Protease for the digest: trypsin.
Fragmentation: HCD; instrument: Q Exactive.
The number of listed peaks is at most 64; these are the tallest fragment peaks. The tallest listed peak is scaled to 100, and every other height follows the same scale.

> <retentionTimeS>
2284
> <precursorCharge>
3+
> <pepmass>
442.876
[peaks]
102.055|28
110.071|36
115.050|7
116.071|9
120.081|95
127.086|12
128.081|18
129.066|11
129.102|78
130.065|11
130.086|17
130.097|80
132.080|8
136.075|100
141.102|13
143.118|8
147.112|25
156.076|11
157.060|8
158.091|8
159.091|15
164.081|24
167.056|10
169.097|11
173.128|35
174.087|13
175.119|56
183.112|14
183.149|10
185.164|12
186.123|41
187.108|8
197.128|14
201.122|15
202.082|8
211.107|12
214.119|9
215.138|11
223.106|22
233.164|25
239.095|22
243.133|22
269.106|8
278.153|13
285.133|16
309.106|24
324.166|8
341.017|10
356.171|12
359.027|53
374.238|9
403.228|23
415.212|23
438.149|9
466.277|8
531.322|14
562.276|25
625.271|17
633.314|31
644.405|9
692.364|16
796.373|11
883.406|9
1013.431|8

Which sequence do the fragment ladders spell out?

Precursor m/z = 442.876, charge = 3+, neutral mass = 1325.606 Da.

y ladder, starting at 19.018 for water plus a proton, read from the C-terminus:
y1 147.112: +128.094 = K
y2 278.153: +131.041 = M
y3 415.212: +137.059 = H
y4 562.276: +147.064 = F
y5 633.314: +71.038 = A
y6 796.373: +163.059 = Y
y7 883.406: +87.033 = S
Spacing between the final y ion and MH+: 443.21 = a gap that this step does not resolve

From these steps alone: (443.21 Da)SYAFHMK.

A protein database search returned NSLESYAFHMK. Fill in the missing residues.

NSLE weighs 443.202, for the gap of 443.21.
The whole peptide comes to 1325.607 Da, against 1325.606 measured.

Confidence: 99%
Fragment matches: 136.075 -> immonium Y | 120.081 -> immonium F | 129.102 -> y1-H2O | 110.071 -> immonium H | 633.314 -> y5 | 102.055 -> immonium E | 147.112 -> y1 | 562.276 -> y4 | 415.212 -> y3 | 130.086 -> y1-NH3 | 174.087 -> a2 | 278.153 -> y2 | 356.171 -> internal AFH | 796.373 -> y6 | 883.406 -> y7 | 202.082 -> b2